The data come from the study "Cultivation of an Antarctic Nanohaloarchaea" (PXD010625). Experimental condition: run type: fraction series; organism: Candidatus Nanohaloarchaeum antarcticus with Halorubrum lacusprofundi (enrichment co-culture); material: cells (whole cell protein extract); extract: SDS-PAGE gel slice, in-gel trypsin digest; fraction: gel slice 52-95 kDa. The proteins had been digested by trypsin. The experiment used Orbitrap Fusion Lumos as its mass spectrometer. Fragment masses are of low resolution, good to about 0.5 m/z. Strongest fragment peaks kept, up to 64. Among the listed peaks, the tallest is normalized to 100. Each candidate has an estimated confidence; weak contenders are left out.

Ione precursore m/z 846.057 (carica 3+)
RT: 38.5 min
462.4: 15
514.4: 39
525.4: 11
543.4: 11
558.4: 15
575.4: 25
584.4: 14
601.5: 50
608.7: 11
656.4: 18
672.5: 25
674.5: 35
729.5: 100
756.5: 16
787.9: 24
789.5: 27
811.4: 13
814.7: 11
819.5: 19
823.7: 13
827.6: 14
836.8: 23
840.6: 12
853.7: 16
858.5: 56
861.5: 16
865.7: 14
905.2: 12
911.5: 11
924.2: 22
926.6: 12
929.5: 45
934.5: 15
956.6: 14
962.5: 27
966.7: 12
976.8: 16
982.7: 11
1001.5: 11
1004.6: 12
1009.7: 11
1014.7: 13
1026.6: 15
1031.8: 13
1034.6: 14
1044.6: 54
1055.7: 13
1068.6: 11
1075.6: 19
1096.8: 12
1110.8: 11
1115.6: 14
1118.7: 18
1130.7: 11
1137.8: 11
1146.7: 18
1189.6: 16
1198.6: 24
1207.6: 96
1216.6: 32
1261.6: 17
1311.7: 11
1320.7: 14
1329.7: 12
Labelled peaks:
  514.4 y5
  601.5 y6
  672.5 y7
  729.5 y8
  858.5 y9
  929.5 y10
  1044.6 y11
  1207.6 y12
  1320.7 y13
  1137.8 y22 2+
  462.4 b4
  575.4 b5
  674.5 b6
  789.5 b7
  1001.5 b9
  1115.6 b10
  1216.6 b11
  1329.7 b12
  911.5 y10-H2O
  1198.6 b11-H2O
  1311.7 b12-H2O
  924.2 b17-H2O 2+
  558.4 b5-NH3 or b10 2+
  656.4 b12-H2O 2+ or b6-H2O
Top hit: N[+0.9840]FAQLVDPDNTIYDAEGASPNGAR (80%) / NFAQ[+0.9840]LVDPDNTIYDAEGASPNGAR (15%)
The peaks do not settle the modification site.
Measured neutral mass: 2535.149 Da